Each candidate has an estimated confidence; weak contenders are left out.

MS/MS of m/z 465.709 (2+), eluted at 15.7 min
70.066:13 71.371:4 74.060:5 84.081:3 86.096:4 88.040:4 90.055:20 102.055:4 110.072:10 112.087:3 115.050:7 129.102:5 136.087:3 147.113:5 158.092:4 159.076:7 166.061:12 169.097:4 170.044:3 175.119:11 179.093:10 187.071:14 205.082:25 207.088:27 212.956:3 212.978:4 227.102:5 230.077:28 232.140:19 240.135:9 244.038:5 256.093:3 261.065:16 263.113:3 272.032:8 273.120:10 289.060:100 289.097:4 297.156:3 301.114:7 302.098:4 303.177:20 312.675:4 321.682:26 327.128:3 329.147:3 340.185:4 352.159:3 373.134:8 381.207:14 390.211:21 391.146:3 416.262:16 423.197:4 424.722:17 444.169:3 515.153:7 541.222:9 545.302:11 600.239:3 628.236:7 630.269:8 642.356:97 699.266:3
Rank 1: C(+47.98)HPELAGR
Confidence: 90%
Molecular formula: C36H59N13O14S
Intensity explained: 57%
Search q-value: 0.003
From protein: 2-oxo-4-hydroxy-4-carboxy-5-ureidoimidazoline decarboxylase (URAD, A5PJD0)
Neutral mass: 929.403 Da
Stretches of unproven order: none
Peak identities:
immonium P: 70.066
immonium L/I: 86.096
immonium E: 102.055
immonium H: 110.072
immonium R-NH3: 112.087
y1-NH3: 158.092
y1: 175.119
int PE: 227.102
y2: 232.140
a2: 261.065
b2: 289.060
y3: 303.177
y6-H2O^2: 312.675
y6^2: 321.682
int PEL: 340.185
y7-H2O^2: 381.207
y7^2: 390.211
y4: 416.262
b4: 515.153
y5: 545.302
b5: 628.236
y6: 642.356

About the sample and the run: Source species: Bos taurus. Sample conditions: strain: German Holstein; material: kidney cortex and medulla; medium: total mixed ration, 15% crude protein. Proteins were digested with trypsin. Instrument for these spectra: Q Exactive HF.